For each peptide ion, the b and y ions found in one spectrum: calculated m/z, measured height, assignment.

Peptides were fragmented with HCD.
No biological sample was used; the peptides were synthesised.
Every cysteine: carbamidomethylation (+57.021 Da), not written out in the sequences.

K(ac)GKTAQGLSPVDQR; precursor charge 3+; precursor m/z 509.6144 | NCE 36
175.119:8 [y1]
228.134:5 [b2]
303.178:100 [y2]
307.666:33 [y5(2+)]
328.690:1 [b6(2+)]
351.182:4 [y6(2+)]
356.229:4 [b3]
357.201:5 [b7(2+)]
413.743:1 [b8(2+)]
418.204:19 [y3]
457.277:5 [b4]
517.273:22 [y4]
528.314:7 [b5]
614.326:85 [y5]
656.373:8 [b6]
701.358:53 [y6]
713.394:35 [b7]
814.442:4 [y7]
826.478:5 [b8]
871.463:9 [y8]
913.510:2 [b9]

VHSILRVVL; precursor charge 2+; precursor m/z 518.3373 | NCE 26
132.102:3 [y1]
231.170:1 [y2]
237.135:58 [b2]
324.167:7 [b3]
353.722:3 [b6(2+)]
403.256:11 [b7(2+)]
437.251:1 [b4]
452.790:23 [b8(2+)]
468.803:50 [y8(2+)]
486.340:2 [y4]
599.424:7 [y5]
712.508:12 [y6]
799.540:100 [y7]
805.504:2 [b7]
904.573:1 [b8]
936.599:1 [y8]

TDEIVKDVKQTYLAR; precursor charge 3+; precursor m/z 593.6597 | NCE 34
175.119:31 [y1]
217.082:100 [b2]
246.156:18 [y2]
261.655:2 [y4(2+)]
346.124:90 [b3]
359.240:23 [y3]
376.208:2 [y6(2+)]
440.256:21 [y7(2+)]
459.209:22 [b4]
489.790:19 [y8(2+)]
514.785:1 [b9(2+)]
522.303:42 [y4]
547.304:14 [y9(2+)]
558.277:7 [b5]
578.814:7 [b10(2+)]
611.351:58 [y10(2+)]
623.351:88 [y5]
660.885:58 [y11(2+)]
686.372:1 [b6]
717.427:27 [y12(2+)]
751.410:89 [y6]
781.949:31 [y13(2+)]
801.399:24 [b7]
839.462:19 [y14(2+)]
879.505:24 [y7]
900.467:10 [b8]
978.573:16 [y8]
1028.562:2 [b9]
1093.600:24 [y9]
1221.695:11 [y10]
1320.763:3 [y11]

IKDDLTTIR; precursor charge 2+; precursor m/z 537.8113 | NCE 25
175.119:3 [y1]
242.186:21 [b2]
357.213:5 [b3]
389.251:3 [y3]
472.240:6 [b4]
481.269:61 [y8(2+)]
490.298:9 [y4]
585.324:3 [b5]
603.382:9 [y5]
686.372:1 [b6]
718.409:11 [y6]
833.436:100 [y7]
961.531:5 [y8]

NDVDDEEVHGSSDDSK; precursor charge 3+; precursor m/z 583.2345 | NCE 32
147.113:11 [y1]
230.077:72 [b2]
234.145:65 [y2]
329.146:21 [b3]
349.172:13 [y3]
416.675:19 [y8(2+)]
464.199:3 [y4]
466.209:11 [y9(2+)]
530.731:8 [y10(2+)]
551.231:5 [y5]
595.252:22 [y11(2+)]
638.263:7 [y6]
652.766:33 [y12(2+)]
695.284:48 [y7]
710.279:100 [y13(2+)]
759.813:43 [y14(2+)]
817.327:14 [y15(2+)]
832.343:44 [y8]
931.412:12 [y9]
1060.454:5 [y10]
1189.497:2 [y11]
1304.524:2 [y12]
1419.551:2 [y13]